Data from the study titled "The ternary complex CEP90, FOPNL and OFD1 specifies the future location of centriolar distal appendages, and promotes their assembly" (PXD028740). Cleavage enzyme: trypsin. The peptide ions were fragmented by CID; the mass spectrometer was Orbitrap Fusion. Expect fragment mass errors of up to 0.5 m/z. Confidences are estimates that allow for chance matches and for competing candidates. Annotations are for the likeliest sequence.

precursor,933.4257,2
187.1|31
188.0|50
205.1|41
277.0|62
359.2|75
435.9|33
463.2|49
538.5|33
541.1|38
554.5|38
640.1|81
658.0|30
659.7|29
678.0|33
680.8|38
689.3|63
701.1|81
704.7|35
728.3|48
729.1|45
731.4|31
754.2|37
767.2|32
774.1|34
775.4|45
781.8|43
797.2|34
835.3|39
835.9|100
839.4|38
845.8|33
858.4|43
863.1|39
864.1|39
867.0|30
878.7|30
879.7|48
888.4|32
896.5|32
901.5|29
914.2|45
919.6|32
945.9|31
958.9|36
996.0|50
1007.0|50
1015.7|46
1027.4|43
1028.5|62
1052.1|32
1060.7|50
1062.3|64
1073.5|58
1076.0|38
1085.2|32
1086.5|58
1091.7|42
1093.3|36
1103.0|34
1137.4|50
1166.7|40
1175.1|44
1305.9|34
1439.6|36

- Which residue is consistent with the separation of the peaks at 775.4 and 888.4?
  The spacing of 113.0 matches leucine or isoleucine (L/I), whose residue mass is 113.1.

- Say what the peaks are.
  205.1 y1 +W
775.4 y6
888.4 y7 +I
1062.3 y9 +SS
187.1 b2 +SV
463.2 b4 +FE
689.3 b6 +PE
1091.7 b10

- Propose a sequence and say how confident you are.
  1) SVFEPEDSSIVDNELW, confident, 99%

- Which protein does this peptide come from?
  Pericentriolar material 1 protein (PCM1, Q15154), residues 808 to 823.

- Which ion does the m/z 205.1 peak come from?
  m/z 205.1 = y1; the last residue (W), charge 1+.

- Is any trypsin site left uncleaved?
  Zero missed sites.

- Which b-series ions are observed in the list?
  b2, b4, b6 and b10.